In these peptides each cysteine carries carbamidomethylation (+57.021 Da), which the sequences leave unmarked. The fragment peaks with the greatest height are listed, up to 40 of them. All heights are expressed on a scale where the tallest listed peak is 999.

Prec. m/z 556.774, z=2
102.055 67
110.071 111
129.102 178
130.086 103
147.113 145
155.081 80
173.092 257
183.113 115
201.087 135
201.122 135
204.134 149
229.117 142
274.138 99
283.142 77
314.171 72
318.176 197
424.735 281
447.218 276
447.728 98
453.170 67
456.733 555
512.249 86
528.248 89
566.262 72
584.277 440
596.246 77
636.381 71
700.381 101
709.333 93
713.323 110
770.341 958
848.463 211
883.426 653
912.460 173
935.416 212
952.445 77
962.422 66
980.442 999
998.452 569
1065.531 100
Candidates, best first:
* AEPDHM[+15.9949]VLGK - 90%
Chemical formula: C47H77N13O16S
Calculated mass: 1111.5332 Da
Explained intensity: 34%
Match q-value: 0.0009
Order not fixed by the main ion series: A1-E2, P3-D4, H5-L8
Assignments: y1 at 147.113 | y2 at 204.134 | y6 at 700.381 | y8 at 912.460 | y8 2+ at 456.733 | b2 at 201.087 | y1-H2O at 129.102 | y1-NH3 at 130.086 | y6-CH4SO at 636.381 | y8-CH4SO at 848.463 | y8-CH4SO 2+ at 424.735 | y8-H2O 2+ at 447.728 | y9-H2O 2+ at 512.249 | a2 at 173.092 | PDHM[+15.9949]V internal at 596.246 | PDHM[+15.9949]VL internal at 709.333 | imm(E) at 102.055 | imm(H) at 110.071

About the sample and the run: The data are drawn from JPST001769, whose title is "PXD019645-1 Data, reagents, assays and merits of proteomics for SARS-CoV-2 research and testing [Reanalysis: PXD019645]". Proteins were cut into peptides with trypsin. Spectra from Orbitrap Fusion Lumos.